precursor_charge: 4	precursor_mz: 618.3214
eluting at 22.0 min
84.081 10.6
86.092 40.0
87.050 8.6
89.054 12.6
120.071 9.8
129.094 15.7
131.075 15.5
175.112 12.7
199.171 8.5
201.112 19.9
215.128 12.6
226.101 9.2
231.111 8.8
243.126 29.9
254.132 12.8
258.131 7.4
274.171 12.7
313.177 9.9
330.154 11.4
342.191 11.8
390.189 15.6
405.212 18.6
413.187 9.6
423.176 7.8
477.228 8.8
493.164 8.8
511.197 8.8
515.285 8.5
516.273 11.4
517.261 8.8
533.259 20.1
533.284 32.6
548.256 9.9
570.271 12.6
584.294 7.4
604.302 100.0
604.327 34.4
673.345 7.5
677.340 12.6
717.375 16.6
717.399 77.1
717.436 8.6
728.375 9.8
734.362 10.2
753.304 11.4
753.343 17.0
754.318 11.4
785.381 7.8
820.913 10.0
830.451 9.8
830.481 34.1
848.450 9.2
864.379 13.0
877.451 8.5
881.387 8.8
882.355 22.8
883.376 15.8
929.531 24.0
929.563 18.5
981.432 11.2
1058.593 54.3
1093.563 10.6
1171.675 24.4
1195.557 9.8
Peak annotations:
K-NH3 immonium: 84.081
SLEF internal: 477.228
y(4): 533.284
b(5): 548.256
y(5): 604.327
y(6): 717.399
b(15)++: 820.913
y(7): 830.481
b(16)++: 877.451
y(8): 929.563
y(9): 1058.593
y(10): 1171.675
Interpretation: ASLEFLGHDSNKLEVLLAQMVR
Confidence in the match: 90%
Mods: none
Elemental formula: C109H180N30O33S
Monoisotopic mass: 2469.3050 Da
Backbone bonds with an ion: 8 of 21
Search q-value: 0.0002
From protein: Arginine--tRNA ligase (argS, A0AAD1DCS8)
Residues: 338-359
Taxon: Helicobacter pylori
Measured neutral mass: 2469.256 Da

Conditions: Experimental condition: organism: Helicobacter pylori. Protease: trypsin.